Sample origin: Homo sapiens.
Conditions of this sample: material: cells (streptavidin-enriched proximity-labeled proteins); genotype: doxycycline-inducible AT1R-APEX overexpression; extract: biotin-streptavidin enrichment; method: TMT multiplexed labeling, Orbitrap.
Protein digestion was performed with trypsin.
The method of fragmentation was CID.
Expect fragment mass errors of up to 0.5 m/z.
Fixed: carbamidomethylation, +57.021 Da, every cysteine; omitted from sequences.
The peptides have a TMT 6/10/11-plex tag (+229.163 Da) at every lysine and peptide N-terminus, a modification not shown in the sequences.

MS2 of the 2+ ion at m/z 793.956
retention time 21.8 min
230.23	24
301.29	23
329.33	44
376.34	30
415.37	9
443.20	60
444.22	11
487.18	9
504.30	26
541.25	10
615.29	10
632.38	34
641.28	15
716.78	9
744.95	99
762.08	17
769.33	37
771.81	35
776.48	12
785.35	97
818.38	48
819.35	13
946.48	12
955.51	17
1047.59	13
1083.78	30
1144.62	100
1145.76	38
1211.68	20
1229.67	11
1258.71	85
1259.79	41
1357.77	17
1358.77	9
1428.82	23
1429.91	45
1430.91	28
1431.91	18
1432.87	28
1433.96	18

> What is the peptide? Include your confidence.
VNPTQWQQK, 99%

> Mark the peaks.
376.34 -> y1+, 504.30 -> y2+, 632.38 -> y3+, 818.38 -> y4+, 946.48 -> y5+, 1047.59 -> y6+, 1144.62 -> y7+, 1258.71 -> y8+, 329.33 -> b1+, 443.20 -> b2+, 641.28 -> b4+, 769.33 -> b5+, 955.51 -> b6+, 1083.78 -> b7+, 1211.68 -> b8+, 487.18 -> y2-NH3+, 615.29 -> y3-NH3+, 301.29 -> a1+, 415.37 -> a2+, 785.35 -> precursor-H2O++, 444.22 -> b2+ isotope, 819.35 -> y4+ isotope, 1145.76 -> y7+ isotope, 1259.79 -> y8+ isotope

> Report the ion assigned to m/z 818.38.
The identity of the m/z 818.38 peak is y4+: the last 4 residues (WQQK), charge 1+.

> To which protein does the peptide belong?
Discoidin, CUB and LCCL domain-containing protein 2 (DCBLD2, Q96PD2), residues 431 to 439.